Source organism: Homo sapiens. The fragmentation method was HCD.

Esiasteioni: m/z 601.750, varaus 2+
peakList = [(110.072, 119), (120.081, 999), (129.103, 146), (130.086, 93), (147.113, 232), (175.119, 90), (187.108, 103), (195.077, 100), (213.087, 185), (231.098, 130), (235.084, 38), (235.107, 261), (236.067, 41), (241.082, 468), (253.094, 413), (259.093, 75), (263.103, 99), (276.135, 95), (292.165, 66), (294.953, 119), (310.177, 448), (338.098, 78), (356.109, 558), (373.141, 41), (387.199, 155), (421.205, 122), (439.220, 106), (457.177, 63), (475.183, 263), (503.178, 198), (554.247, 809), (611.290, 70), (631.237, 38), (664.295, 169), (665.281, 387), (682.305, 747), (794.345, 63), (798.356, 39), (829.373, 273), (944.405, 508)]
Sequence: EEDFQDEYK (confident, 99%)
Chemical formula: C52H71N11O22 | Theoretical neutral mass: 1201.4775 Da | Intensity explained: 78% | Protein match: Sarcoplasmic reticulum histidine-rich calcium-binding protein (HRC, P23327) | Residues: 403-411 | Neutral mass: 1201.485 Da | Order not shown by the fragments: none
Identified fragments:
120.081: immonium F
554.247: y4+
682.305: y5+
356.109: b3-H2O+
944.405: y7+
241.082: b2-H2O+
310.177: y2+
665.281: y5-NH3+
829.373: y6+
235.107: int(DF-CO)
147.113: y1+
503.178: b4-H2O+
664.295: y5-H2O+
129.103: y1-H2O+
231.098: a2+
421.205: y3-H2O+
439.220: y3+
263.103: int(DF)
276.135: int(FQ)
130.086: y1-NH3+
259.093: b2+
292.165: y2-H2O+
631.237: b5-H2O+